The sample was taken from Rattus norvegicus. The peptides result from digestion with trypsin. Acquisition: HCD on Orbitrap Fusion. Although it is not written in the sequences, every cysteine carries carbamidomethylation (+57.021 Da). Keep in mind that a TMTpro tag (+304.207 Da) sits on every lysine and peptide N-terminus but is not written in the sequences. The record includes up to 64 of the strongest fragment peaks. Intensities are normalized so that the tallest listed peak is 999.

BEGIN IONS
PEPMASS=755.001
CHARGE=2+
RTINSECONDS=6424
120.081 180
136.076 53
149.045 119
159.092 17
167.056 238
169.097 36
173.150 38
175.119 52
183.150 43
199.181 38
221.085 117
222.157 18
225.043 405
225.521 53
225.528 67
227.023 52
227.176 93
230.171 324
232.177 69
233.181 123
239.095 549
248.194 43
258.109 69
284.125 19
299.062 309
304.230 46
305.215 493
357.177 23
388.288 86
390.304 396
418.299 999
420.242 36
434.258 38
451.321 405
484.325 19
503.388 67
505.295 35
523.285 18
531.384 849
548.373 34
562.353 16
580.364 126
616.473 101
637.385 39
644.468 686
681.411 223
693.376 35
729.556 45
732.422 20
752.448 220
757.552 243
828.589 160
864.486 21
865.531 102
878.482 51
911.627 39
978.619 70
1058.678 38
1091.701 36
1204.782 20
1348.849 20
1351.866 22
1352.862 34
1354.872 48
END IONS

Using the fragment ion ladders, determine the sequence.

Precursor at m/z 755.001 and 2+, hence neutral mass 1507.987 Da.

The y series goes from the C-terminus, and its starting value is water plus a proton (19.018):
y1 451.321: +432.303 = K(+304.21)
y2 580.364: +129.043 = E
y3 681.411: +101.047 = T
y4 752.448: +71.037 = A
y5 865.531: +113.083 = L/I
y6 978.619: +113.088 = L/I
y7 1091.701: +113.082 = L/I
Step from the final y ion to the whole peptide (MH+): 417.29 = L/I with the terminal +304.21

For the b series, read from the N-terminus and start from a proton (1.007):
b1 418.299: +417.292 = L/I with the terminal +304.21
b2 531.384: +113.085 = L/I
b3 644.468: +113.084 = L/I
b4 757.552: +113.084 = L/I
b5 828.589: +71.037 = A
b7 1058.678: +230.089 = a gap (could be E + T, or M + V, in either order)
Subtracting water and the last b ion from MH+: 432.31 = K(+304.21)

The matching sequence is LLLIATEK, which has a calculated mass of 1507.983 Da. The ladders do not distinguish L from I.

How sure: secure
Fragment annotation: 199.181 is int LL-CO, 227.176 is int LL, 305.215 is intact tag, 390.304 is a1, 418.299 is b1, 451.321 is y1, 503.388 is a2, 531.384 is b2, 562.353 is y2-H2O, 580.364 is y2, 616.473 is a3, 644.468 is b3, 681.411 is y3, 729.556 is a4, 752.448 is y4, 757.552 is b4, 828.589 is b5, 865.531 is y5, 911.627 is b6-H2O, 978.619 is y6, 1058.678 is b7, 1091.701 is y7